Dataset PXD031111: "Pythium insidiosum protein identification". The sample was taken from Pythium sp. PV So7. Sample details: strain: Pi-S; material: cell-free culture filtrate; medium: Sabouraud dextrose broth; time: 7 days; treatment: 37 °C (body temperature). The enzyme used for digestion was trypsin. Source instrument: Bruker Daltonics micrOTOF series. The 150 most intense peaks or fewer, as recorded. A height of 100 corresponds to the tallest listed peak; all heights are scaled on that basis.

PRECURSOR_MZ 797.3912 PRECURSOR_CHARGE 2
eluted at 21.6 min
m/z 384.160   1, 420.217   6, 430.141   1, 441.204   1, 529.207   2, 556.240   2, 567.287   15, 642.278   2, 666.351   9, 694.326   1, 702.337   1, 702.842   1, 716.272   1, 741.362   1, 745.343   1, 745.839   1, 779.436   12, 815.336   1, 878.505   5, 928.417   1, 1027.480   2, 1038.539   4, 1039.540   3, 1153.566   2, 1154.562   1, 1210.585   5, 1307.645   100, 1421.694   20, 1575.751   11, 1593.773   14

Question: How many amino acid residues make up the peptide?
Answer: Residue count: 15.

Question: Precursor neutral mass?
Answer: The expression (m/z − 1.00728) × 2 evaluates to 1592.768 Da.

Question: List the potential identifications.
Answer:
- ATNPGDC[Carbamidomethyl]VLVFGDTK (0.98)

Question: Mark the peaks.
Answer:
420.217	y4
430.141	int. PGDC[Carbamidomethyl]
556.240	b6
567.287	y5
666.351	y6
702.337	y13-H2O(2+)
702.842	y13-H2O(2+) M+1
716.272	b7
779.436	y7
815.336	b8
878.505	y8
928.417	b9
1038.539	y9
1039.540	y9 M+1
1153.566	y10
1154.562	y10 M+1
1210.585	y11
1307.645	y12
1421.694	y13
1593.773	prec

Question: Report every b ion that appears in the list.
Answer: b6, b7, b8 and b9.